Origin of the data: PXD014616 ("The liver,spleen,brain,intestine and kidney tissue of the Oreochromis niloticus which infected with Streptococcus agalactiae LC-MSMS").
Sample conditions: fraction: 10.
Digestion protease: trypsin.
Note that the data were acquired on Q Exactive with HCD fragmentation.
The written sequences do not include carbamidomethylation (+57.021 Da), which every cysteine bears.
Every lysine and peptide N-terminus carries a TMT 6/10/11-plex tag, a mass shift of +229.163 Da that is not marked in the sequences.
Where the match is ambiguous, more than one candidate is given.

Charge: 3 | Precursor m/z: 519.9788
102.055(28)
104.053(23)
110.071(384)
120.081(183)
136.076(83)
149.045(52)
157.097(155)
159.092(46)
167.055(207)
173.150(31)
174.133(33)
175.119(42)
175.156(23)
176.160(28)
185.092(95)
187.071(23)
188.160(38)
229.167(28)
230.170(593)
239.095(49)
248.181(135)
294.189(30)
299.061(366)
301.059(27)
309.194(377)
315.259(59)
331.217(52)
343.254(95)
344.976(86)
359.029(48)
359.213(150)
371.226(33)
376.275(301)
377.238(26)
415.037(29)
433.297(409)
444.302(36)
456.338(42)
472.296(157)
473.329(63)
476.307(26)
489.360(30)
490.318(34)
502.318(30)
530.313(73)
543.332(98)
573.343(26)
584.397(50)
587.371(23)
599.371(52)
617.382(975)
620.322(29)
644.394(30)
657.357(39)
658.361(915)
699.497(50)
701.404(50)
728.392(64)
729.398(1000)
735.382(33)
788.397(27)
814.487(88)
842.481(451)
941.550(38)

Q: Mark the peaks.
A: 376.275 y1 +K; 433.297 y2 +G; 617.382 y4 +PS; 309.194 y4²⁺; 359.213 b1 +E; 472.296 b2 +L; 543.332 b3 +A; 658.361 b4 +D; 729.398 b5 +A; 842.481 b6 +L; 941.550 b7 +V; 502.318 y3-H2O; 599.371 y4-H2O; 331.217 a1; 444.302 a2; 701.404 a5; 814.487 a6; 157.097 int. PS-CO; 185.092 int. PS; 187.071 int. AD; 102.055 imm(E); 230.170 tag ion

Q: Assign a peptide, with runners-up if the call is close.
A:
- ELADALVPSGK: 99%